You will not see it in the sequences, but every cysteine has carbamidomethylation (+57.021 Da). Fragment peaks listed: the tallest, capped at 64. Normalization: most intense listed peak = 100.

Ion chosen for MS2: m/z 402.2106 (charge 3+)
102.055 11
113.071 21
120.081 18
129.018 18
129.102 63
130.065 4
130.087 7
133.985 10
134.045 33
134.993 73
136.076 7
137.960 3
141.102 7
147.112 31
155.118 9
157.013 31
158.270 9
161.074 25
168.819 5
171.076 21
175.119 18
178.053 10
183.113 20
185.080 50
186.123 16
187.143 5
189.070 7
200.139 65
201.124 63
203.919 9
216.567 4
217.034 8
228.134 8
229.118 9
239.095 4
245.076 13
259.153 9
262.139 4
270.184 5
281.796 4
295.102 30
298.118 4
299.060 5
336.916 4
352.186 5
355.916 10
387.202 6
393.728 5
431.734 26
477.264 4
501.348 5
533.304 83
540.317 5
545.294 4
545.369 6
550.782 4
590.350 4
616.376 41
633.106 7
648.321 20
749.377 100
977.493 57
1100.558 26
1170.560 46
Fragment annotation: 102.055 E immonium | 129.102 y1-H2O | 130.087 y1-NH3 | 147.112 y1 | 200.139 a2 | 228.134 b2 | 431.734 y7²⁺ | 533.304 y4 | 749.377 y6 | 977.493 y8
Peptide: NLDITDTREK (99%)
Modifications: none | Molecular formula: C49H85N15O20 | Intensity explained: 36% | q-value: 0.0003 | From protein: Argininosuccinate synthase (argG, Q8X9M0)

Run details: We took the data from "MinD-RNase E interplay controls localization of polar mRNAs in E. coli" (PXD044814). The biological material was derived from Escherichia coli. Minicells purified and lysed; anti-GFP pull-down of MS2-GFP-bound mRNA-protein complexes; on-bead trypsin digestion, C18 stage tips; nano-UPLC (Easy-nLC1000) 240-min gradient on Q Exactive Plus, HCD; MaxQuant/Perseus analysis. Experimental condition: strain: chi1488 (minicell-producing); material: minicells (cell poles); extract: anti-GFP pull-down of MS2-GFP-bound RNA, on-bead tryptic digest. Proteolytic enzyme: trypsin. MS instrument: Q Exactive Plus. The peak lists were processed by MaxQuant, which moves fragments of known charge to their 1+ m/z.